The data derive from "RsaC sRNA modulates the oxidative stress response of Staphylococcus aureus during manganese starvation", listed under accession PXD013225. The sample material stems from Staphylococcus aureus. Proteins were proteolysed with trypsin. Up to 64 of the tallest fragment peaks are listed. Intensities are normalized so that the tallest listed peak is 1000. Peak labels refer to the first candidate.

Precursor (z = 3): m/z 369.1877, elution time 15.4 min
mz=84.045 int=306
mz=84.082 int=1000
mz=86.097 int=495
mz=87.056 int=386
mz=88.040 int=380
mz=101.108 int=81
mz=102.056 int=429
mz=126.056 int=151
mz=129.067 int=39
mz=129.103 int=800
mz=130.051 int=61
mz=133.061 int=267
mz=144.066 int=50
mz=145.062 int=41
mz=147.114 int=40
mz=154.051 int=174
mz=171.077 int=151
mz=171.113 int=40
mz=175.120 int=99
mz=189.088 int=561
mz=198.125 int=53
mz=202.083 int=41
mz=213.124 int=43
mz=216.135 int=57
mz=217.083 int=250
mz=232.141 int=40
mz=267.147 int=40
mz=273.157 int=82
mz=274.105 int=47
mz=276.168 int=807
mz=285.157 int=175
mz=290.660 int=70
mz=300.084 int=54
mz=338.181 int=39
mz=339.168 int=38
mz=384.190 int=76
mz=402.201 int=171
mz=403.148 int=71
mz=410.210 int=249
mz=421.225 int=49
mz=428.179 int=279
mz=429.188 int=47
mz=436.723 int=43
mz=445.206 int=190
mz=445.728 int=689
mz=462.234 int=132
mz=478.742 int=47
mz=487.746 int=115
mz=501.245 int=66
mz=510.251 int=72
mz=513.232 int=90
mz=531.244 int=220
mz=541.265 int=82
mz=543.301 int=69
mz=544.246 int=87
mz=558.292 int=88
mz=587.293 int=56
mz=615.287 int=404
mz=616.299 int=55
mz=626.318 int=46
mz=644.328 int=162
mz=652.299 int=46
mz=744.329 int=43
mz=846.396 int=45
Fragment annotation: y1 (133.061) | y4 (462.234) | b2 (216.135) | b3 (273.157) | b4 (402.201) | b5 (531.244) | b6 (644.328) | y4-NH3 (445.206) | y5-NH3 (558.292) | b2-H2O (198.125) | b4-H2O (384.190) | b5-H2O (513.232) | b6-H2O (626.318) | b8-H2O 2+ (421.225) | b9-NH3 2+ (478.742) | a1 (101.108) | int. SGE (274.105) | int. SGEE (403.148) | imm. E-H2O (84.045) | imm. K-NH3 (84.082) | imm. L/I (86.097) | imm. N (87.056) | imm. E (102.056)
Leading candidate: KSGEEIKSNN
How sure: 99%
Mods: none; Molecular formula: C44H76N14O19; Calculated mass: 1104.5411 Da; Error: +0.1 ppm; Explained intensity: 41%; Bond coverage: 6 of 9; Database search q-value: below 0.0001; Organism: Staphylococcus aureus; Neutral mass: 1104.541 Da; Order not shown by the fragments: K1-S2, K7-N9